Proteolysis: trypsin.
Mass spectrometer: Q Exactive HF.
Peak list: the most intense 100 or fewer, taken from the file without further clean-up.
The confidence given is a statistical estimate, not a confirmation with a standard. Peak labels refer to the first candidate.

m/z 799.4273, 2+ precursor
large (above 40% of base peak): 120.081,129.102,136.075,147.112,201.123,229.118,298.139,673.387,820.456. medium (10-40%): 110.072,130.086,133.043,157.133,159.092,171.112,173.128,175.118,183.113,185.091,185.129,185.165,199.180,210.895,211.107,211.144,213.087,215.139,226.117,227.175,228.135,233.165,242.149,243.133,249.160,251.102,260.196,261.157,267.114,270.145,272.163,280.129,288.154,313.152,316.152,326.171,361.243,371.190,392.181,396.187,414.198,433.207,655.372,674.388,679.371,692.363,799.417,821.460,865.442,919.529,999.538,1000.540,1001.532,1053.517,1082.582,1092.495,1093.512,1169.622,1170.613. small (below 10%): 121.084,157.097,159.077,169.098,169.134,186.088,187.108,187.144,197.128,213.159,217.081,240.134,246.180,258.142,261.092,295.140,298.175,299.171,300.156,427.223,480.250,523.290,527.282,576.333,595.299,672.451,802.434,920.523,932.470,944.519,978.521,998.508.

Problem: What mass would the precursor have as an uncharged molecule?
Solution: It comes to 1596.840 Da, via (m/z − 1.00728) × 2.

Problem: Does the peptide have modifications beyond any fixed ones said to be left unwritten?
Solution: None.

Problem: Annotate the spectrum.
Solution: y(1) at 147.112 | y(2) at 260.196 | y(3) at 361.243 | y(5) at 576.333 | y(6) at 673.387 | y(7) at 820.456 | y(8) at 919.529 | y(9) at 1082.582 | y(10) at 1169.622 | b(2) at 229.118 | b(3) at 316.152 | y(1)-H2O at 129.102 | y(1)-NH3 at 130.086 | y(6)-H2O at 655.372 | y(7)-H2O at 802.434 | b(2)-H2O at 211.107 | b(3)-H2O at 298.139 | a(2) at 201.123 | a(3) at 288.154 | internal PS-CO at 157.097 | internal VS-H2O at 169.098 | internal PS at 185.091 | internal VS at 187.108 | internal TL-CO at 187.144 | internal TL-H2O at 197.128 | internal TL at 215.139 | internal SY at 251.102 | internal PSQ-H2O at 295.140 | internal PSQ at 313.152 | internal PSQT at 414.198 | internal PSQTL at 527.282 | F immonium at 120.081 | Y immonium at 136.075 | F immonium iso1 at 121.084 | y(6) iso1 at 674.388 | y(7) iso1 at 821.460

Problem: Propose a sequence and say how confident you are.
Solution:
1) EVSLSYVFPSQTLK | confident, 99%

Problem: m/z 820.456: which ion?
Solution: Ion y(7) is the peak at m/z 820.456: the last 7 residues (FPSQTLK), charge 1+.